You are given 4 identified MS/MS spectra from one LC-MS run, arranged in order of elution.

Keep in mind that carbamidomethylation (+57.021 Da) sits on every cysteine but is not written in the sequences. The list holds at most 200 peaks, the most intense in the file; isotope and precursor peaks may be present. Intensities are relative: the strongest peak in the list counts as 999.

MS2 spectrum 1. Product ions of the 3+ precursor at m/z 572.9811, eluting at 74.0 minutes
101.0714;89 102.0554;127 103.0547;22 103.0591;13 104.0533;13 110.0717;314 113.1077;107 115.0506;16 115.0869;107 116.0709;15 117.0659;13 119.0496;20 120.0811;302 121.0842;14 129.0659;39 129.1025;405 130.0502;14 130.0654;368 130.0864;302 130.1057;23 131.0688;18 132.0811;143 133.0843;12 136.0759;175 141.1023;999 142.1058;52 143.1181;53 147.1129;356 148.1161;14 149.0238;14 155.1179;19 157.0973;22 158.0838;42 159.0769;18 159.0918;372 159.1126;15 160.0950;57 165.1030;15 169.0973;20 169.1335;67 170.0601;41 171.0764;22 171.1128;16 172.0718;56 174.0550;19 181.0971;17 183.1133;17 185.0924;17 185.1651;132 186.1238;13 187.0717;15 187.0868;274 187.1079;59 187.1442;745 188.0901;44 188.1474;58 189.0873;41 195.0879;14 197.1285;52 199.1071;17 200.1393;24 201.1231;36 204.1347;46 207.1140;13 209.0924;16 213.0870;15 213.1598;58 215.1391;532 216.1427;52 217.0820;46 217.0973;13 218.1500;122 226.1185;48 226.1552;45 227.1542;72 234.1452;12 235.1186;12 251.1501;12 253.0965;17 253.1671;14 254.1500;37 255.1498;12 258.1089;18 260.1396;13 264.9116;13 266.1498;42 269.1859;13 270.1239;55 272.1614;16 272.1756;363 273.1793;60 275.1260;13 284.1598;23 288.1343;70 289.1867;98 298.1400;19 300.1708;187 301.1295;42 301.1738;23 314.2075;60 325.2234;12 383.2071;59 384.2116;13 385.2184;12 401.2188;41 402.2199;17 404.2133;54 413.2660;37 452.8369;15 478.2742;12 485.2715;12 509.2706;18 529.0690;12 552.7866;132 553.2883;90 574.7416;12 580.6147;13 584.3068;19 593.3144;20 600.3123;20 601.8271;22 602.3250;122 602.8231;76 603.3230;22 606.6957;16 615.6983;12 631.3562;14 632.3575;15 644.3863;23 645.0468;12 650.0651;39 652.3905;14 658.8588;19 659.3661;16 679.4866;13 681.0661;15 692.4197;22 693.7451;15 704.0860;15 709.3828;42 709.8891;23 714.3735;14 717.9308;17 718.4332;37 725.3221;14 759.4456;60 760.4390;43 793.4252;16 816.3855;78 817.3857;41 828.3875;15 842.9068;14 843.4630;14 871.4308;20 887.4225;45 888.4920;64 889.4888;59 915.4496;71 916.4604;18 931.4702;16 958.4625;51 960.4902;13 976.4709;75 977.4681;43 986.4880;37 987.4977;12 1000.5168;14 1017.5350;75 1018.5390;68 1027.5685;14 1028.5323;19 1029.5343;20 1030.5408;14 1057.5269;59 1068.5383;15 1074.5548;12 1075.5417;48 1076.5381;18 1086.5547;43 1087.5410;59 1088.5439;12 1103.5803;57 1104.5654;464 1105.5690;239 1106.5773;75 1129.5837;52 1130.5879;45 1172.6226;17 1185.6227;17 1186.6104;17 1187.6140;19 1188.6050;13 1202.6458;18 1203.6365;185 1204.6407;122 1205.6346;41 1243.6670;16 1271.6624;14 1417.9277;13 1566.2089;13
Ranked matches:
#1 LWTLVSEQTRVN[+0.9840]AAK [very likely, 90%]
#2 LWTLVSEQ[+0.9840]TRVNAAK [long shot, 10%]
Calculated monoisotopic mass: 1715.9206 Da; Error: +0.5 ppm; Share of listed intensity explained: 40%; Organism: Homo sapiens; Precursor neutral mass: 1715.921 Da
Matched peaks, taking the likeliest candidate: 101.0714 imm. Q, 102.0554 imm. E, 103.0591 imm. E M+1, 129.1025 y1-H2O, 130.0864 y1-NH3, 147.1129 y1, 148.1161 y1 M+1, 159.0918 imm. W, 160.0950 imm. W M+1, 200.1393 y2-H2O, 201.1231 y2-NH3, 218.1500 y2, 258.1089 int N[+0.9840]AA, 272.1614 y3-NH3, 272.1756 a2, 273.1793 a2 M+1, 289.1867 y3, 300.1708 b2, 301.1738 b2 M+1, 314.2075 int TLV, 383.2071 b3-H2O, 384.2116 b3-H2O M+1, 401.2188 b3, 402.2199 b3 M+1, 404.2133 y4, 509.2706 y9++, 552.7866 y10++, 553.2883 y10++ M+1, 593.3144 y11-H2O++, 602.3250 y11++, 602.8231 y11++ M+1, 603.3230 y11++ M+2, 658.8588 y12++, 659.3661 y12++ M+1, 709.3828 y13++, 709.8891 y13++ M+1, 760.4390 y7, 793.4252 y14-H2O++, 888.4920 y8, 889.4888 y8 M+1, 1000.5168 y9-NH3, 1017.5350 y9, 1018.5390 y9 M+1, 1086.5547 y10-H2O, 1087.5410 y10-NH3, 1088.5439 y10-NH3 M+1, 1104.5654 y10, 1105.5690 y10 M+1, 1106.5773 y10 M+2, 1185.6227 y11-H2O, 1186.6104 y11-NH3, 1187.6140 y11-NH3 M+1, 1203.6365 y11, 1204.6407 y11 M+1, 1205.6346 y11 M+2

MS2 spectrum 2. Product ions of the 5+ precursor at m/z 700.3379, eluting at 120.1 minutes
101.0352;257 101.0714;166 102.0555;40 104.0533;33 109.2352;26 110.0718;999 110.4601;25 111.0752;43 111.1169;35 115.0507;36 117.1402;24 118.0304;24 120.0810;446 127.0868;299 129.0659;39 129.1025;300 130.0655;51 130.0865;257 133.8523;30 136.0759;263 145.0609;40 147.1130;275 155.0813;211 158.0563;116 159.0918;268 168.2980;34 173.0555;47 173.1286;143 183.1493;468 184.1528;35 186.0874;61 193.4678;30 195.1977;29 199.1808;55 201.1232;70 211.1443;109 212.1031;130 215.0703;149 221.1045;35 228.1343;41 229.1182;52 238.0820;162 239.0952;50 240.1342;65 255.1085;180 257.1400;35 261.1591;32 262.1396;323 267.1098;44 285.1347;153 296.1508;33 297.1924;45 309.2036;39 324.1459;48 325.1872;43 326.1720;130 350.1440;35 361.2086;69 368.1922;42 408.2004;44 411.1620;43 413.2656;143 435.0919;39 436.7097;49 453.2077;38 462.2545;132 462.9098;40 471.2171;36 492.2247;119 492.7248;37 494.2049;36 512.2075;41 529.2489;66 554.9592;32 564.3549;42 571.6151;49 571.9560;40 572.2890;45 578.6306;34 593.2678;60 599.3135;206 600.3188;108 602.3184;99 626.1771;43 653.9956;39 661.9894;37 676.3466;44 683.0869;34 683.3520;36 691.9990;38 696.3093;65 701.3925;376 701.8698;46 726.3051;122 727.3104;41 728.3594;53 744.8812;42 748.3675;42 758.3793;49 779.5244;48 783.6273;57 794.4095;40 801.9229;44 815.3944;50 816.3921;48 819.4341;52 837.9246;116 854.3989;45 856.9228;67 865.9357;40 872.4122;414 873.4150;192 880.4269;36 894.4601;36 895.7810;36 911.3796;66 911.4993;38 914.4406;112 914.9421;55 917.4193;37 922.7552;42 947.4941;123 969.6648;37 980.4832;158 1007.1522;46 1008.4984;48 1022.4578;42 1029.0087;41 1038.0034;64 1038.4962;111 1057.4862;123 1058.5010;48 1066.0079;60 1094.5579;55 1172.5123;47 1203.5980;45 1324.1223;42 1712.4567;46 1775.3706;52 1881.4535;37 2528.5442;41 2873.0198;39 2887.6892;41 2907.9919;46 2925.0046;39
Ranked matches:
#1 [+43.0058]-GGPLDGTYRLIQFHFHWGSLDGQGSEHTVDK [very likely, 90%]
Calculated monoisotopic mass: 3496.6549 Da; Error: -0.5 ppm; Share of listed intensity explained: 60%; Organism: Homo sapiens; Precursor neutral mass: 3496.653 Da
Matched peaks: 101.0352 b1, 101.0714 imm. Q, 102.0555 imm. E, 110.0718 imm. H, 111.0752 imm. H M+1, 120.0810 imm. F, 127.0868 int GP-CO, 129.1025 y1-H2O, 130.0865 y1-NH3, 136.0759 imm. Y, 145.0609 int GS, 147.1130 y1, 155.0813 int GP, 158.0563 b2, 159.0918 imm. W, 173.0555 int DG, 173.1286 int SL-CO, 183.1493 int PL-CO, 184.1528 int PL-CO M+1, 186.0874 int GQ, 201.1232 int SL, 211.1443 int PL, 229.1182 int LD, 255.1085 b3, 257.1400 int FH-CO, 262.1396 y2, 267.1098 int EH, 285.1347 int FH, 296.1508 int HW-CO, 324.1459 int HW, 326.1720 int PLD, 361.2086 y3, 368.1922 b4, 408.2004 y7++, 411.1620 int GSEH, 436.7097 y8++, 453.2077 int HTVD, 462.2545 y4, 471.2171 int FHW, 492.2247 y9-NH3++, 492.7248 y9-NH3++ M+1, 529.2489 y10++, 599.3135 y5, 600.3188 y5 M+1, 728.3594 y6, 815.3944 y7, 816.3921 y7 M+1, 854.3989 y8-H2O, 872.4122 y8, 873.4150 y8 M+1, 1057.4862 y10, 1172.5123 y11

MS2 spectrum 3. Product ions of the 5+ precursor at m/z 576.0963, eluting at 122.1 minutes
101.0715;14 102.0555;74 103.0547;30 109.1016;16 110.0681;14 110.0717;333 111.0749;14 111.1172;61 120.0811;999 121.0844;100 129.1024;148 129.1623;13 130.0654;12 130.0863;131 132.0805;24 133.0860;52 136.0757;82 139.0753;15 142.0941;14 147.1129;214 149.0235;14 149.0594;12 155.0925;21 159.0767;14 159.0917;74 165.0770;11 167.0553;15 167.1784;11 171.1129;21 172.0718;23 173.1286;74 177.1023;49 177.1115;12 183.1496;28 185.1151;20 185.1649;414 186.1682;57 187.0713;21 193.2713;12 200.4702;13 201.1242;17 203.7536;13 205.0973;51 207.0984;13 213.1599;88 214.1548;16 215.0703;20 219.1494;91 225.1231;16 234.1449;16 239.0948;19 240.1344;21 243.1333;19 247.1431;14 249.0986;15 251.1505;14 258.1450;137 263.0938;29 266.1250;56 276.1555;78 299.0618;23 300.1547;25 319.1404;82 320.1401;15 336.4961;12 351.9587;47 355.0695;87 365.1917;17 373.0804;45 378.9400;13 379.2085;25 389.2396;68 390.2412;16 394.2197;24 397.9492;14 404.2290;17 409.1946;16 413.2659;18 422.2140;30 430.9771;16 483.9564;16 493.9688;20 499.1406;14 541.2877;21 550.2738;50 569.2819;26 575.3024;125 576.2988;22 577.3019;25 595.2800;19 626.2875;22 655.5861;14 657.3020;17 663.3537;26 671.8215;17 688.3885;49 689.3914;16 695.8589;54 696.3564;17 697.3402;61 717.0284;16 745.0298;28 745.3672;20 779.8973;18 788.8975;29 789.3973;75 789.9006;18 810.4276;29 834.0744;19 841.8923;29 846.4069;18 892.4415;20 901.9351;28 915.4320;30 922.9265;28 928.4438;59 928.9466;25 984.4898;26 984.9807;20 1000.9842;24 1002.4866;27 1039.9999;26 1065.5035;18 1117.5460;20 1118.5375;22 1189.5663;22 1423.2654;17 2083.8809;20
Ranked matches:
#1 IVFGNIHQIYDWHRDFFLGELEK [very likely, 90%]
Calculated monoisotopic mass: 2875.4446 Da; Error: +0.2 ppm; Share of listed intensity explained: 66%; Organism: Homo sapiens; Precursor neutral mass: 2875.445 Da
Matched peaks: 101.0715 imm. Q, 102.0555 imm. E, 110.0717 imm. H, 111.0749 imm. H M+1, 120.0811 imm. F, 121.0844 imm. F M+1, 129.1024 y1-H2O, 130.0863 y1-NH3, 136.0757 imm. Y, 147.1129 y1, 159.0767 int GE-CO, 159.0917 imm. W, 171.1129 int LG, 172.0718 int GN, 177.1023 int FG-CO, 185.1649 a2, 186.1682 a2 M+1, 187.0713 int GE, 205.0973 int FG, 213.1599 b2, 219.1494 int VF-CO, 225.1231 int EL-H2O, 243.1333 int EL, 247.1431 int VF, 251.1505 int IH, 258.1450 y2-H2O, 266.1250 int HQ, 276.1555 y2, 300.1547 int LGE, 319.1404 int FGN, 365.1917 int NIH, 379.2085 int IHQ, 389.2396 y3, 390.2412 y3 M+1, 409.1946 int HRD, 422.2140 int GNIH, 688.3885 y6, 689.3914 y6 M+1, 695.8589 y11++, 696.3564 y11++ M+1, 745.0298 y17+++, 745.3672 y17+++ M+1, 779.8973 y12-H2O++, 788.8975 y12++, 846.4069 y13++, 984.4898 y15++, 1039.9999 y16-NH3++

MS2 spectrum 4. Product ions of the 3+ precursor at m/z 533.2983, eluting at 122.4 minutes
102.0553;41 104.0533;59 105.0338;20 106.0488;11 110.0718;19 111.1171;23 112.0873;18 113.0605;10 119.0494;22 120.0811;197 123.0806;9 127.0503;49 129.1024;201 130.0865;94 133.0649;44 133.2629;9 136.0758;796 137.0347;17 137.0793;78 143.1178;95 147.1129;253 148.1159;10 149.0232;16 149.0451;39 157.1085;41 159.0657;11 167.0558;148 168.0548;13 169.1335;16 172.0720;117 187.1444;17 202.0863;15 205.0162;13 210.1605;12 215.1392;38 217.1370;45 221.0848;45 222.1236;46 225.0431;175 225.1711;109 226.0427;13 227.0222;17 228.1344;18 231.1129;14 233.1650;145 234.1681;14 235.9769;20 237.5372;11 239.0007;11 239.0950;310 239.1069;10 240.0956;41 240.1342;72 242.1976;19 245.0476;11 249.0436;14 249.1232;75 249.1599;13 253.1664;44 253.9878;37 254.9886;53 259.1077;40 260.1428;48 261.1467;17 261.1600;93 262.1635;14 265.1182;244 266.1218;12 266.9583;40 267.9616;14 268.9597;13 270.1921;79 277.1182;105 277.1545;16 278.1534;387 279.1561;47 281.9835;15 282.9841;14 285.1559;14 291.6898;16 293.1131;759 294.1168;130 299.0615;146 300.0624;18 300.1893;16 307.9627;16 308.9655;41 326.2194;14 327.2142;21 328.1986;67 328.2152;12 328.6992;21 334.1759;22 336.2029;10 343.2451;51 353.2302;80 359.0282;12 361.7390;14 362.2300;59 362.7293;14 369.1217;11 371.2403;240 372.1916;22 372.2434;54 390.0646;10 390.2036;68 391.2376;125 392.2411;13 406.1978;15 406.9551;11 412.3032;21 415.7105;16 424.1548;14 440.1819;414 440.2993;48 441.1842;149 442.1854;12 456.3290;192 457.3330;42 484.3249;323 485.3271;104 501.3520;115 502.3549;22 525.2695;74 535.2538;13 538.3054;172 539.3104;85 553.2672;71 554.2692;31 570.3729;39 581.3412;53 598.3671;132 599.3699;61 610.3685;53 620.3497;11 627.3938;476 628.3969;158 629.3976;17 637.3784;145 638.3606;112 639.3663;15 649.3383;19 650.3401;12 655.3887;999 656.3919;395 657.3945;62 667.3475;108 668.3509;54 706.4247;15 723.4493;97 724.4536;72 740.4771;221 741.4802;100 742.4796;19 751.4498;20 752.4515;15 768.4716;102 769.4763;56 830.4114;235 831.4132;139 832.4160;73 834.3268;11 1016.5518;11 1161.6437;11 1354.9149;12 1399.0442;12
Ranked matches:
#1 RLTLNGIYEFIMK [near certain, 99%]
Calculated monoisotopic mass: 1596.8698 Da; Error: +2.1 ppm; Share of listed intensity explained: 79%; Organism: Homo sapiens; Precursor neutral mass: 1596.873 Da
Matched peaks: 102.0553 imm. E, 104.0533 imm. M, 112.0873 imm. R-NH3, 120.0811 imm. F, 129.1024 y1-H2O, 130.0865 y1-NH3, 136.0758 imm. Y, 137.0793 imm. Y M+1, 147.1129 y1, 148.1159 y1 M+1, 172.0720 int NG, 187.1444 int LT-CO, 215.1392 int LT, 228.1344 int LN, 233.1650 int FI-CO, 234.1681 int FI-CO M+1, 242.1976 a2, 249.1232 int EF-CO, 249.1599 int IY-CO, 253.1664 b2-NH3, 259.1077 int EF-H2O, 260.1428 y2-H2O, 261.1467 y2-H2O M+1, 261.1600 int FI, 262.1635 int FI M+1, 265.1182 int YE-CO, 266.1218 int YE-CO M+1, 270.1921 b2, 277.1182 int EF, 277.1545 int IY, 278.1534 y2, 279.1561 y2 M+1, 285.1559 int LNG, 293.1131 int YE, 294.1168 int YE M+1, 328.1986 b6++, 328.6992 b6++ M+1, 334.1759 y5++, 343.2451 a3, 353.2302 b3-H2O, 371.2403 b3, 372.1916 int EFI-H2O, 372.2434 b3 M+1, 390.2036 int EFI, 391.2376 y3, 392.2411 y3 M+1, 406.1978 int IYE, 415.7105 y6++, 440.1819 int YEF, 441.1842 int YEF M+1, 442.1854 int YEF M+2, 456.3290 a4, 457.3330 a4 M+1, 484.3249 b4, 485.3271 b4 M+1, 538.3054 y4, 539.3104 y4 M+1, 553.2672 int IYEF, 554.2692 int IYEF M+1, 570.3729 a5, 581.3412 b5-NH3, 598.3671 b5, 599.3699 b5 M+1, 627.3938 a6, 628.3969 a6 M+1, 629.3976 a6 M+2, 637.3784 b6-H2O, 638.3606 b6-NH3, 639.3663 b6-NH3 M+1, 649.3383 y5-H2O, 650.3401 y5-H2O M+1, 655.3887 b6, 656.3919 b6 M+1, 657.3945 b6 M+2, 667.3475 y5, 668.3509 y5 M+1, 740.4771 a7, 741.4802 a7 M+1, 742.4796 a7 M+2, 751.4498 b7-NH3, 752.4515 b7-NH3 M+1, 768.4716 b7, 769.4763 b7 M+1, 830.4114 y6, 831.4132 y6 M+1, 832.4160 y6 M+2

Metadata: Origin (species): Homo sapiens. The sample: material: cells; method: Q Exactive LC-MS/MS. MS/MS fragmentation: HCD.